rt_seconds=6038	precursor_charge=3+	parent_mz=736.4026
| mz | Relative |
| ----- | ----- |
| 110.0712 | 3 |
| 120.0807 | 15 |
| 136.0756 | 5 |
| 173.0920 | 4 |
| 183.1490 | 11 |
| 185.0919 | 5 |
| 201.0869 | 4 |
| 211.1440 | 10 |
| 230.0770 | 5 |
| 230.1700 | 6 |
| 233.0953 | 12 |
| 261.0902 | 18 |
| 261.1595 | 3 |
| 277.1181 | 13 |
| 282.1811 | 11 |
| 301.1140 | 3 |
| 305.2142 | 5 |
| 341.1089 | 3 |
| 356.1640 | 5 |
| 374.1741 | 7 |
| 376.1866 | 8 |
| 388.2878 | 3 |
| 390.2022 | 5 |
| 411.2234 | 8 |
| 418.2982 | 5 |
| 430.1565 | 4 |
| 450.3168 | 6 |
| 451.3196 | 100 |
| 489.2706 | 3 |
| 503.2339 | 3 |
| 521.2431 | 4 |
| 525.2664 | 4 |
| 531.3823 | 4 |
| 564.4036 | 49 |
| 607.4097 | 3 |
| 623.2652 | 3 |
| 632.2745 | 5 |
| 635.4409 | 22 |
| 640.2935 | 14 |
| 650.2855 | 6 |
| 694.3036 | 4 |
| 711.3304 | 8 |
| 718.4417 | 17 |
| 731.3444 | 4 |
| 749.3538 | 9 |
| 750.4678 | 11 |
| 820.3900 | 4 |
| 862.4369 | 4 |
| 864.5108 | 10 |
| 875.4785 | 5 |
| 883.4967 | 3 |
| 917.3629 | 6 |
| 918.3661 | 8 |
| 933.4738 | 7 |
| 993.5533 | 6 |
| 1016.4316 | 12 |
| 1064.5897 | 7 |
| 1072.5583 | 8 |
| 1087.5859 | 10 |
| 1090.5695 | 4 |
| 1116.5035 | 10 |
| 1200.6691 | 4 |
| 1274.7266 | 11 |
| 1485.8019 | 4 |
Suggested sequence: EMIFEVLAPLAENDAIK(tmtpro) [near certain, 99%]
Formula: C94[13C]7H164N20[15N]2O30S
Backbone bonds with an ion: 14 of 16
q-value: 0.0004
Protein match: Rap1 GTPase-GDP dissociation stimulator 1 (Rap1gds1, A0A0G2K1D2)
Order not shown by the fragments: E1-M2, P9-L10
Annotated peaks:
y1: 451.3196
y2: 564.4036
y3: 635.4409
b2: 261.0902
immonium F: 120.0807
internal PLAEND: 640.2935
internal FE: 277.1181
a2: 233.0953
y4: 750.4678
internal PL-CO: 183.1490
y9: 1274.7266
internal LAP: 282.1811
y5: 864.5108
internal PL: 211.1440
b6: 749.3538
internal FEV: 376.1866
internal PLAE: 411.2234
b8: 933.4738
b3: 374.1741
y7: 1064.5897
y6: 993.5533
b5: 650.2855
b3-H2O: 356.1640
internal ND: 230.0770
b5-H2O: 632.2745
cleaved tag: 305.2142
internal IFE: 390.2022
internal AEND: 430.1565
b7: 862.4369
b6-H2O: 731.3444
internal AE: 201.0869
b4: 521.2431
internal PLAEN: 525.2664
internal AE-CO: 173.0920
internal NDA: 301.1140
internal IFEV: 489.2706
b4-H2O: 503.2339
internal IF: 261.1595

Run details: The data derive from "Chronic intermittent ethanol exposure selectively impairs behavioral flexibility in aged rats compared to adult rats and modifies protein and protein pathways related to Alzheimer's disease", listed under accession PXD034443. The sample was sourced from Rattus norvegicus. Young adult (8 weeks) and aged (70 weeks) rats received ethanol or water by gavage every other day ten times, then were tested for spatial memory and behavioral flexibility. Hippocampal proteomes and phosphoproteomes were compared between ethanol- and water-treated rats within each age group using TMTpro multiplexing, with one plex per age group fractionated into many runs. Sample details: material: hippocampus; time: young adult (8 weeks old at start); tmt mix: ethanol gavage and water gavage rats; fraction: 21. Enzyme used for proteolysis: trypsin. Instrument of acquisition: Q Exactive HF.